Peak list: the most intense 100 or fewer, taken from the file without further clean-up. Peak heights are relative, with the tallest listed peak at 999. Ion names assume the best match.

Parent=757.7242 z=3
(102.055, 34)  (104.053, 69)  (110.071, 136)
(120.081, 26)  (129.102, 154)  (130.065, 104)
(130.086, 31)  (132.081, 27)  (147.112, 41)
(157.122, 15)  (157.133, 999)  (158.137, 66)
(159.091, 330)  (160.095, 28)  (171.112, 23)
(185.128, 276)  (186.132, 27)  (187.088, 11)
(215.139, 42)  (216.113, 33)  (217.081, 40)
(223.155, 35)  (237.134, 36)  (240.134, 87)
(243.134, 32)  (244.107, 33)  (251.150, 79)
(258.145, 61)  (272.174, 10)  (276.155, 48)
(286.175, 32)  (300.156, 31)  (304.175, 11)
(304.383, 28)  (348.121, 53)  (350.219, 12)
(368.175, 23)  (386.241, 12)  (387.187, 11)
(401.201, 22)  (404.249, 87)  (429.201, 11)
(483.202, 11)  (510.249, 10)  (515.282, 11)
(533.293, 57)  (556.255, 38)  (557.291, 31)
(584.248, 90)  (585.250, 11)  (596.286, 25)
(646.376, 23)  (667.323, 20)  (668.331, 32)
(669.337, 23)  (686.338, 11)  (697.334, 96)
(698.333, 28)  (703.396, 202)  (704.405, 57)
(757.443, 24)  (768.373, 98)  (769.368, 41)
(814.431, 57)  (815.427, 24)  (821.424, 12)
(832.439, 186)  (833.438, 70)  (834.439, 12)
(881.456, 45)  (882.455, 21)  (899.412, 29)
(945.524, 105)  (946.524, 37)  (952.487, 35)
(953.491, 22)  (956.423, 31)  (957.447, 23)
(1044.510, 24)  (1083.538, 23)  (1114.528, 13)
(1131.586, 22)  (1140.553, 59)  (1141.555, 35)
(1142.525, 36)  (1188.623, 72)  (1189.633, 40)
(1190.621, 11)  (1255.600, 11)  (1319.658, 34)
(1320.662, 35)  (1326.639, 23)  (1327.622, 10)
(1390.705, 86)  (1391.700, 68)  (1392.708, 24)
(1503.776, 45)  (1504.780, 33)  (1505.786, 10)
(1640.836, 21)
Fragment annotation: no ion series assigned
Suggested sequence: no peptide assigned

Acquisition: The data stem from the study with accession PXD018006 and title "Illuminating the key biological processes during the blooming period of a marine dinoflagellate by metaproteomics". Species of origin: Prorocentrum donghaiense. Sample conditions: material: cells (field phytoplankton); setting: coastal sea, dinoflagellate bloom area; extract: tryptic peptides, high-pH reversed-phase fraction. The digest was prepared with trypsin. The measurements used Q Exactive HF as the mass spectrometer and HCD for fragmentation.